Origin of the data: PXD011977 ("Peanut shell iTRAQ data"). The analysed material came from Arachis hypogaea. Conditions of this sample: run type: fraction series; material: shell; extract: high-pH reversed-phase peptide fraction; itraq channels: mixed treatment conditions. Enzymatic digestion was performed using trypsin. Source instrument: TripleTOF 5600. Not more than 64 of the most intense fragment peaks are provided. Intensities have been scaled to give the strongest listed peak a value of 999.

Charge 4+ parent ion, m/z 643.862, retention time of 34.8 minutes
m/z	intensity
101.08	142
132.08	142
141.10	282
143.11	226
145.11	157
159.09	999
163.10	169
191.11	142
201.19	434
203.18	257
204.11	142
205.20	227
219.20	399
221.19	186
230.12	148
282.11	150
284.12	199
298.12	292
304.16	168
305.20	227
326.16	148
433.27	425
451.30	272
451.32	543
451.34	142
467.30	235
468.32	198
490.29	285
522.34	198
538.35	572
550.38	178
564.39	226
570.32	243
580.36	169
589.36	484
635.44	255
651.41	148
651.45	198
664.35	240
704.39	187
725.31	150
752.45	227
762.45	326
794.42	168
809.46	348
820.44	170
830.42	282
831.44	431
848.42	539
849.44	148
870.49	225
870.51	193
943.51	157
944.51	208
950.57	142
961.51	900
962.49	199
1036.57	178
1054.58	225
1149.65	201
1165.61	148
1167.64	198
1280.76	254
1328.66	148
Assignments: 451.32 y1, 550.38 y2, 752.45 y4, 809.46 y5, 870.49 b5, 1054.58 b7, 1167.64 b8, 1280.76 b9, 1036.57 b7-H2O, 1149.65 b8-H2O
Suggested sequence: [iTRAQ8plex]-HLSLDPSIIPADSLGSDVK[iTRAQ8plex] (good, 90%)
Chemical formula: C100[13C]14H190N28[15N]2O36; Calculated monoisotopic mass: 2571.4369 Da; Backbone bonds with an ion: 8 of 18; Protein: tRNA-binding domain-containing protein (Ahy_A10g048788, A0A445B5W2); Order not fixed by the main ion series: H1-D5, P6-S7, P10-L14, S16-D17